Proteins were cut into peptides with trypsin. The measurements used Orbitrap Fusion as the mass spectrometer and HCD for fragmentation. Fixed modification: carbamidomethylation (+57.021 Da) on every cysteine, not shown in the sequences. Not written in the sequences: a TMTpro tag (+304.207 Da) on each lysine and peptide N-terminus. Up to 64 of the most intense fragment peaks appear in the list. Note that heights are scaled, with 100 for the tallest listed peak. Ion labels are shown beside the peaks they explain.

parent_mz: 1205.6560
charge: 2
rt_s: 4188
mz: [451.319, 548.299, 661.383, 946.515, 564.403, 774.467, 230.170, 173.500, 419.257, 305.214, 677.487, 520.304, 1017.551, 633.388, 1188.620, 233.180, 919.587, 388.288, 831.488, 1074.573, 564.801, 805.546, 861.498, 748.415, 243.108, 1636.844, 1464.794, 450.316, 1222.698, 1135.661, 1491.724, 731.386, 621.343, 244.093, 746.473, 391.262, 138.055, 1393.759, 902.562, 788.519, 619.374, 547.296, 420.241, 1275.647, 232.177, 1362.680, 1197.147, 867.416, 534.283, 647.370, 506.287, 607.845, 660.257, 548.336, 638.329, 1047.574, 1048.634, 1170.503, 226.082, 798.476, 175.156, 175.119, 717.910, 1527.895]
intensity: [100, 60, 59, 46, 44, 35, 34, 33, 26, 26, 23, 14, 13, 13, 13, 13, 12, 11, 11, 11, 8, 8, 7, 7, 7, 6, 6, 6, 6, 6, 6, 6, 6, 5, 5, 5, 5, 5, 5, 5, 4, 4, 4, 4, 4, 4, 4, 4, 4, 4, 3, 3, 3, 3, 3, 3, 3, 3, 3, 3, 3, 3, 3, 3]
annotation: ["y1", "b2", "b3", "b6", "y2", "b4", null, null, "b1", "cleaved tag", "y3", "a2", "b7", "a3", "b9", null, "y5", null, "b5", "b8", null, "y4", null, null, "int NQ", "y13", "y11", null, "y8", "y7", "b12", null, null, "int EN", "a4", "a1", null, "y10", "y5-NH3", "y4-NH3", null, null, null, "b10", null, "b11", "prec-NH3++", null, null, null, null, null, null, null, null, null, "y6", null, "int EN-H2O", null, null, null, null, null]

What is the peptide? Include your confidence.
#1 NELLGDAGNSSENQLIK [secure, 99%]

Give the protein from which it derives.
Vesicle transport through interaction with t-SNAREs homolog 1A (Vti1a, Q9JI51), residues 101 to 117.

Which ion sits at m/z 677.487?
It is y3 at m/z 677.487: the last 3 residues (LIK), charge 1+.

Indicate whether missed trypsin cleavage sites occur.
Count: 0.

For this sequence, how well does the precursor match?
Error -0.9 ppm vs. calculated m/z 1205.6571.